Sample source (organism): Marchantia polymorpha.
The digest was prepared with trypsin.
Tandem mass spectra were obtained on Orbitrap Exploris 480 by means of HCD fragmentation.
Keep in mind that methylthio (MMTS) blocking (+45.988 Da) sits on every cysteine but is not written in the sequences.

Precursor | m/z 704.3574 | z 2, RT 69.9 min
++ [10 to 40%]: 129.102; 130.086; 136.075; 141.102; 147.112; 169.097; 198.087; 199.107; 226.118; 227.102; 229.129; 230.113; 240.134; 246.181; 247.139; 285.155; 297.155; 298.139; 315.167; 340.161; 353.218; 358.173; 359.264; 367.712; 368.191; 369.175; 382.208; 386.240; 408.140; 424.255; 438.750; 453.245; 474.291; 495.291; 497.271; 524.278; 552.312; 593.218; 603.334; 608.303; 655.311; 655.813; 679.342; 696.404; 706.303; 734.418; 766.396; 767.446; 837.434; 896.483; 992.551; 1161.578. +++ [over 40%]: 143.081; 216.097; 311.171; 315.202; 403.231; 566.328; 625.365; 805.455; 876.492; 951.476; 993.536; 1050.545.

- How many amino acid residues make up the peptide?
  A total of 13 residues.

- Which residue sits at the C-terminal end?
  Lysine [K].

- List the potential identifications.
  {"AASQVNAYEDLVK": "very strong"}

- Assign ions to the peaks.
  y1-H2O+ at 129.10, y1-NH3+ at 130.09, imm Y at 136.08, b2+ at 143.08, y1+ at 147.11, b3+ at 230.11, y2+ at 246.18, int. VNA at 285.16, int. SQV-H2O at 297.16, int. SQV at 315.17, b4-H2O+ at 340.16, b4+ at 358.17, y3+ at 359.26, int. YED at 408.14, y4+ at 474.29, y5+ at 603.33, y6+ at 766.40, y7+ at 837.43, y8+ at 951.48, y9+ at 1050.55, y10-NH3+ at 1161.58
Another precursor seems to contribute: APAIAAAPAAAVAAPQAAPAAAPAK [z=3] - b2+ at 169.10, b3+ at 240.13, y3+ at 315.20, b4+ at 353.22, y4+ at 386.24, b5+ at 424.26, b6+ at 495.29, b7+ at 566.33, y7+ at 625.37, y8+ at 696.40, b9+ at 734.42, b10+ at 805.46, b11+ at 876.49, y11+ at 992.55